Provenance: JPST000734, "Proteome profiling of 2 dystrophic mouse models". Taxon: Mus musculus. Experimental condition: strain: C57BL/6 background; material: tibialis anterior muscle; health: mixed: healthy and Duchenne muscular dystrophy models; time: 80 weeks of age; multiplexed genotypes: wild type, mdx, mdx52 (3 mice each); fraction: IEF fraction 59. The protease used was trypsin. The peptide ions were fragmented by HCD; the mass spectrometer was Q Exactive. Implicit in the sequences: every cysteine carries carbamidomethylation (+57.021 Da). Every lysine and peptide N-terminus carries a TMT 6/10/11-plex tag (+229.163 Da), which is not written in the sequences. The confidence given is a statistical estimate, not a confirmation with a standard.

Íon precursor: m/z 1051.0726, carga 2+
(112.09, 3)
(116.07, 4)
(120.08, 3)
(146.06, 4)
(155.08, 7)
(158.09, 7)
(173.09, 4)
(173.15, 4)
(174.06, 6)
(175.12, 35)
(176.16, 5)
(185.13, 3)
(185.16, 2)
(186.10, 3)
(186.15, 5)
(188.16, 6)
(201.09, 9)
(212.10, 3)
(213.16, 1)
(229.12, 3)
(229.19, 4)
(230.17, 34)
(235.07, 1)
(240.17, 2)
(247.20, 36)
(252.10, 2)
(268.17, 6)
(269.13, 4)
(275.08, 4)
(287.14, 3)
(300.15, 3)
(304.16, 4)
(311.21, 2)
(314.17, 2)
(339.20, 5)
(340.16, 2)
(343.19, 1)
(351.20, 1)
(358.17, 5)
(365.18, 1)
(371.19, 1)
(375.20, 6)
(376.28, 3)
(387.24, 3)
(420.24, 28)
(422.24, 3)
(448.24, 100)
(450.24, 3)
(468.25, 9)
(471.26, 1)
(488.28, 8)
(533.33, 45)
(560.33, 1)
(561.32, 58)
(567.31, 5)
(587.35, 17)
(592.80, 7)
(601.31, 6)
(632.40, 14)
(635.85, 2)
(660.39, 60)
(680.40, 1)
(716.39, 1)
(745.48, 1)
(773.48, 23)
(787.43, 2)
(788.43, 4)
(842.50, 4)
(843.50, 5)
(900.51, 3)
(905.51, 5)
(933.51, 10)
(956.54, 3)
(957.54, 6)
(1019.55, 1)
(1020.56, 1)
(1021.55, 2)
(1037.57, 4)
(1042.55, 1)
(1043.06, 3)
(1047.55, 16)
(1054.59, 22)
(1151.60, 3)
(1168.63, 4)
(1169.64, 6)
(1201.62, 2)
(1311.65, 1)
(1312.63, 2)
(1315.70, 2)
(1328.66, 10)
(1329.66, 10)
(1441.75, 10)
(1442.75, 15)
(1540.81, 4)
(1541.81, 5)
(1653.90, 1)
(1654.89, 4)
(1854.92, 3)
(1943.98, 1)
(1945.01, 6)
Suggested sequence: W(diox)LVLCNPGLAEVIAER
Conf.: probable
Modified residues: dioxidation on W1
Elemental formula: C91[13C]4H154N23[15N]O27S
Monoisotopic mass: 2100.1241 Da
Precursor error: +3.1 ppm
Explained intensity: 80%
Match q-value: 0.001
Source protein: Glycogen phosphorylase, muscle form (Pygm, Q9WUB3)
Measured neutral mass: 2100.131 Da
Order not fixed by the main ion series: none
Fragment annotation: 175.12 y1, 304.16 y2, 375.20 y3, 488.28 y4, 587.35 y5, 716.39 y6, 787.43 y7, 900.51 y8, 957.54 y9, 1054.59 y10, 1168.63 y11, 1328.66 y12, 1441.75 y13, 1540.81 y14, 1653.90 y15, 448.24 b1, 561.32 b2, 660.39 b3, 773.48 b4, 933.51 b5, 1047.55 b6, 1201.62 b8, 158.09 y1-NH3, 287.14 y2-NH3, 358.17 y3-NH3, 471.26 y4-NH3, 1037.57 y10-NH3, 1151.60 y11-NH3, 1311.65 y12-NH3, 420.24 a1, 533.33 a2, 632.40 a3, 745.48 a4, 905.51 a5, 1019.55 a6, 1042.55 prec-NH3(2+), 155.08 int. PG, 173.09 int. AE-CO, 185.13 int. LA, 185.16 int. LV-CO, 201.09 int. AE, 212.10 int. NP, 213.16 int. LV, 229.12 int. EV, 268.17 int. PGL, 269.13 int. NPG, 275.08 int. CN, 300.15 int. AEV, 314.17 int. LAE, 339.20 int. PGLA, 468.25 int. PGLAE, 567.31 int. PGLAEV, 112.09 imm R-NH3, 230.17 tag ion, 1020.56 a6 M+1, 1021.55 a6 M+2, 1043.06 prec-NH3(2+) M+1, 1329.66 y12 M+1, 1442.75 y13 M+1, 1541.81 y14 M+1